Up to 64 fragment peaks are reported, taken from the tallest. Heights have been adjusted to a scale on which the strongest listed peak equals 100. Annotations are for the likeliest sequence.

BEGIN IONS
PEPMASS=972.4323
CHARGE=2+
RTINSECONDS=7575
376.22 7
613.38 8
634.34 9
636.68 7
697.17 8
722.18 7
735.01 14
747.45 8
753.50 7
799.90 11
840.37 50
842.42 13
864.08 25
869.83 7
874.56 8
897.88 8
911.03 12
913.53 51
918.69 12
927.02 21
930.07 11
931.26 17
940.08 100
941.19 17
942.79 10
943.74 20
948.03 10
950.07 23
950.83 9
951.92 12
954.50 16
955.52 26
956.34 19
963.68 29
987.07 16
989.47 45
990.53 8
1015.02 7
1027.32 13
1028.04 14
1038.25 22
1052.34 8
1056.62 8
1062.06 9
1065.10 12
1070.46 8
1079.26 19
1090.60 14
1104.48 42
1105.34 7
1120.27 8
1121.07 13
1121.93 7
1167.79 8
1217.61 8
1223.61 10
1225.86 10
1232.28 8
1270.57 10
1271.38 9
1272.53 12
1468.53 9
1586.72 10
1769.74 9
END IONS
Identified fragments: 840.37 y6, 989.47 b6, 1104.48 b7, 963.68 p-18^2, 955.52 y7, 956.34 y7 isotope, 1586.72 y12, 1769.74 b12, 1217.61 b8, 1052.34 y8-18, 990.53 b6 isotope, 613.38 y4, 874.56 b5, 1070.46 y8, 1105.34 b7 isotope
Rank 1: (+229.16)-QGC(+57.02)WLDDINC(+57.02)YDR [confident]
Mods: a TMT 6/10/11-plex tag on the N-terminus, carbamidomethylation on C3 and carbamidomethylation on C10
Chemical formula: C79[13C]4H123N22[15N]O27S2
Calculated mass: 1942.8505 Da
Precursor mass error: -0.2 ppm
Explained intensity: 29%
Backbone bonds with an ion: 7 of 12
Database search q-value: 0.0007
Organism: Homo sapiens
Neutral mass: 1942.850 Da
Residues whose order the peaks leave open: G2-L5, C10-D12

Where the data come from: Taxonomy: Homo sapiens. The proteins had been digested by trypsin. Run on Orbitrap Fusion, fragmented with CID. Expect fragment mass errors of up to 0.5 m/z.